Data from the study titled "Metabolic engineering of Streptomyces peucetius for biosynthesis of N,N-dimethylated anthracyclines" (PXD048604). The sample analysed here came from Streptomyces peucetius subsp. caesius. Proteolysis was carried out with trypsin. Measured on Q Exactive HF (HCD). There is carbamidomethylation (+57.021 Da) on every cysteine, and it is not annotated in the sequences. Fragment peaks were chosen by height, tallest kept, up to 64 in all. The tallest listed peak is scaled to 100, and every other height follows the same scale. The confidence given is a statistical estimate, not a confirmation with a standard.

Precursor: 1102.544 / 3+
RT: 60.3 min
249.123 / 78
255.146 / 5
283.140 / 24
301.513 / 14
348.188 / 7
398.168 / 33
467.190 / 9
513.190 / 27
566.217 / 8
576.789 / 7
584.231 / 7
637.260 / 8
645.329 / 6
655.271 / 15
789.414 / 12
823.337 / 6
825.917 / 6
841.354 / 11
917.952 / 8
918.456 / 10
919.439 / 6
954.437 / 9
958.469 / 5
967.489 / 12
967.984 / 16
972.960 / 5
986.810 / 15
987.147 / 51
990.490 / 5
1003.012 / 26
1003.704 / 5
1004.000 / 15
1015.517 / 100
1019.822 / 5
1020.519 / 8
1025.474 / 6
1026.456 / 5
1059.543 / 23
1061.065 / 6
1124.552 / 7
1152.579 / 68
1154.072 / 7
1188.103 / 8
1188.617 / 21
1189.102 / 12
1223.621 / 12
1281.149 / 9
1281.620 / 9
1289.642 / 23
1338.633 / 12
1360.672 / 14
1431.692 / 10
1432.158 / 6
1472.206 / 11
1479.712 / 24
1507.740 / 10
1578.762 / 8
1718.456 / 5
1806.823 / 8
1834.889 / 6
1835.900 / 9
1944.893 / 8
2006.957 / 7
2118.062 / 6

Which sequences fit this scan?
TFVPGQDDAAWLAVNAAAFAHHPEQGSLTQR
Chance of being right: 0.99

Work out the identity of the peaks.
249.12 → b2
283.14 → int(PGQ)
348.19 → b3
398.17 → int(PGQD)
513.19 → int(PGQDD)
576.79 → y10^2
584.23 → int(PGQDDA)
645.33 → y11^2
789.41 → y7
917.95 → y17^2
918.46 → y8
958.47 → y18-H2O^2
967.49 → y18^2
967.98 → y18^2 iso1
986.81 → y28^3
987.15 → y28^3 iso1
1003.01 → y19^2
1015.52 → y9
1059.54 → y20^2
1152.58 → y10
1188.10 → y22^2
1223.62 → y23^2
1281.15 → y24^2
1289.64 → y11
1338.63 → y25^2
1360.67 → y12
1479.71 → y28^2
1507.74 → y13
1578.76 → y14
1834.89 → y17
1835.90 → y17 iso1
2118.06 → y20